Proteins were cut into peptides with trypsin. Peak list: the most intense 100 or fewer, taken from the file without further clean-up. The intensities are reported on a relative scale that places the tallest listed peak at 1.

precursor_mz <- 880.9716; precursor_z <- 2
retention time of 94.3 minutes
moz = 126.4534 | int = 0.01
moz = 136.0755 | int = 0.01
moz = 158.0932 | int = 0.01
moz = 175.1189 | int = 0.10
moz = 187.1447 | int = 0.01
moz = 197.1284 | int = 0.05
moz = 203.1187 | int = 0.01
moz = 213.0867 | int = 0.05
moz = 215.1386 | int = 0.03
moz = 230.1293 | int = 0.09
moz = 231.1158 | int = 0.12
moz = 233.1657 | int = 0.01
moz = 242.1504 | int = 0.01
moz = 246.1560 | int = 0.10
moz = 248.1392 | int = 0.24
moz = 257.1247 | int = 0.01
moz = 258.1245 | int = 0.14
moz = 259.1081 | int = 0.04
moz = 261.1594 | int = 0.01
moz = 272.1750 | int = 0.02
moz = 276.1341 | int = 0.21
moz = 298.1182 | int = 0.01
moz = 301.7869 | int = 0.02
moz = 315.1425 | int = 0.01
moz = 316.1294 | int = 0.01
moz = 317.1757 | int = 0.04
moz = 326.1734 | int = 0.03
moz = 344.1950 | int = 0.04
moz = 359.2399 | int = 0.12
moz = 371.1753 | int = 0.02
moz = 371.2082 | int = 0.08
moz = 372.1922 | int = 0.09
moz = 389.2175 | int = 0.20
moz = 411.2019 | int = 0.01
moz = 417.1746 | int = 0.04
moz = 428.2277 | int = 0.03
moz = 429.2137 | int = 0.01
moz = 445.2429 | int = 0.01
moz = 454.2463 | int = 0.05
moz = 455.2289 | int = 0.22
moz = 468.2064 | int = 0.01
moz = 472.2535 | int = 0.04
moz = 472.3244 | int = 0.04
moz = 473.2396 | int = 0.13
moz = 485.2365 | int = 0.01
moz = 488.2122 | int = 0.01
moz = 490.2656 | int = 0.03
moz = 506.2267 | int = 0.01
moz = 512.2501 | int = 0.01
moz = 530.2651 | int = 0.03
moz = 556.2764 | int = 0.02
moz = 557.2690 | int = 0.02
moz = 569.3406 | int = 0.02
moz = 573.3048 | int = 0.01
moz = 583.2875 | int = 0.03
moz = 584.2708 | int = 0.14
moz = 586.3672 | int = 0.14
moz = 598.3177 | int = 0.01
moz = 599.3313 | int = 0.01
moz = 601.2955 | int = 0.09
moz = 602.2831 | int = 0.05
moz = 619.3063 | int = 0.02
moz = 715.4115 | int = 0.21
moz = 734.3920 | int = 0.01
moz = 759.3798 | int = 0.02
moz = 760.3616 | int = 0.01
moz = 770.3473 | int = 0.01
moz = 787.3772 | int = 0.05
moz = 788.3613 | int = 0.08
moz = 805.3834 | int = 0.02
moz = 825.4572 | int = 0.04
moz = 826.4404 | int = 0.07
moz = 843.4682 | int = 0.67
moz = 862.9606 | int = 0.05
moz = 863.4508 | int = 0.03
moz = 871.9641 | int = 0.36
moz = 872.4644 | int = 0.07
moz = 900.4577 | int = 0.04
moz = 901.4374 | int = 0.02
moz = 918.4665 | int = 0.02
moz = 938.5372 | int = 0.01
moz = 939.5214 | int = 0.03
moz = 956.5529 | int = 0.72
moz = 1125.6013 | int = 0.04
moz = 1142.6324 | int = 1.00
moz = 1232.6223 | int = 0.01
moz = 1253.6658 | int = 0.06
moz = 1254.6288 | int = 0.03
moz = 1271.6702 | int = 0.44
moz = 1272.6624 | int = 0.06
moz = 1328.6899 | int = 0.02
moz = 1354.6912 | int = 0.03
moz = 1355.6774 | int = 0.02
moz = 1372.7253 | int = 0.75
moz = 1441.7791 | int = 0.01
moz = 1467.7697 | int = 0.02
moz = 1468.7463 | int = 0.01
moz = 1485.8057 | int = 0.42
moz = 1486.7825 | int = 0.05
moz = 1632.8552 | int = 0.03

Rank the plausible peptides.
QFLTEWLQENILAR
Reliability: 0.99

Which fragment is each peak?
175.1189 [y1], 246.1560 [y2], 359.2399 [y3], 472.3244 [y4], 586.3672 [y5], 715.4115 [y6], 843.4682 [y7], 956.5529 [y8], 1142.6324 [y9], 1271.6702 [y10], 1372.7253 [y11], 1485.8057 [y12], 276.1341 [b2], 389.2175 [b3], 490.2656 [b4], 619.3063 [b5], 805.3834 [b6], 918.4665 [b7], 158.0932 [y1-NH3], 569.3406 [y5-NH3], 825.4572 [y7-H2O], 826.4404 [y7-NH3], 938.5372 [y8-H2O], 939.5214 [y8-NH3], 1125.6013 [y9-NH3], 1253.6658 [y10-H2O], 258.1245 [b2-H2O], 259.1081 [b2-NH3], 371.2082 [b3-H2O], 372.1922 [b3-NH3], 472.2535 [b4-H2O], 473.2396 [b4-NH3], 601.2955 [b5-H2O], 602.2831 [b5-NH3], 787.3772 [b6-H2O], 788.3613 [b6-NH3], 900.4577 [b7-H2O], 901.4374 [b7-NH3], 248.1392 [a2], 871.9641 [precursor-H2O 2+], 187.1447 [internal-LT-CO], 197.1284 [internal-LT-H2O], 215.1386 [internal-LT], 233.1657 [internal-FL-CO], 242.1504 [internal-LQ], 261.1594 [internal-FL], 298.1182 [internal-EW-H2O], 316.1294 [internal-EW], 411.2019 [internal-EWL-H2O], 417.1746 [internal-TEW], 428.2277 [internal-WLQ], 429.2137 [internal-EWL], 485.2365 [internal-LQEN], 557.2690 [internal-EWLQ], 872.4644 [precursor-H2O 2+ isotope], 1272.6624 [y10 isotope]